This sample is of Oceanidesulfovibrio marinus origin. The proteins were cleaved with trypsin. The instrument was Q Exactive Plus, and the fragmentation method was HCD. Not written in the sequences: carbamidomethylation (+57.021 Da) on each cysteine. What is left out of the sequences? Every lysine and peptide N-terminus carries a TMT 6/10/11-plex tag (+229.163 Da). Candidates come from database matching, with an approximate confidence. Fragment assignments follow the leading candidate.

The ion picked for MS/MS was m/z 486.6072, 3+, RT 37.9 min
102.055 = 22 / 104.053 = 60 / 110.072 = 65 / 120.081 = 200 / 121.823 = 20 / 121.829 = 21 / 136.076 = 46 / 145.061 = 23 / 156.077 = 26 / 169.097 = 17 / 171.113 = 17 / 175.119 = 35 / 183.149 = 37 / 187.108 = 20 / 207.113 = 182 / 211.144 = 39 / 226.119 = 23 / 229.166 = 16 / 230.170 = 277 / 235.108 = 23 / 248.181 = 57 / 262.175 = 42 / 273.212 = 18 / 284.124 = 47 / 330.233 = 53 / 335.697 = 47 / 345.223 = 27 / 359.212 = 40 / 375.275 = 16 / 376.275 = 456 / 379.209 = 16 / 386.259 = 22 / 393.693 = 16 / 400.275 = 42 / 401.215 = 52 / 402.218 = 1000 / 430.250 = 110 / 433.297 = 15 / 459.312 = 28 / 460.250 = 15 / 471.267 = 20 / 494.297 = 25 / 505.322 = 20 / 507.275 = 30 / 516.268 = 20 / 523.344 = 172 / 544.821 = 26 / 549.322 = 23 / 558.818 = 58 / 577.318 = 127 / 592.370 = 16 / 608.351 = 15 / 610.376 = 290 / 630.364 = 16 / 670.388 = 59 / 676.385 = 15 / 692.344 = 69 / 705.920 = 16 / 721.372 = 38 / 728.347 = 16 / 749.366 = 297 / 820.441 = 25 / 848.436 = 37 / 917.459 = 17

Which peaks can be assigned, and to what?
y1 +K	376.275
y2 +F	523.344
y2^2	262.175
y3 +S	610.376
b1 +E	359.212
b2 +A	430.250
b3 +F	577.318
b4 +N(deam)	692.344
b5 +G	749.366
b6 +V	848.436
y3-H2O	592.370
b7-H2O	917.459
a3	549.322
a5	721.372
a6	820.441
internal VS-H2O	169.097
internal VS	187.108
internal SF-CO	207.113
internal SF	235.108
immonium E	102.055
immonium F	120.081
whole tag	230.170

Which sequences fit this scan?
  EAFN(deam)GVSFK [almost certain, 99%]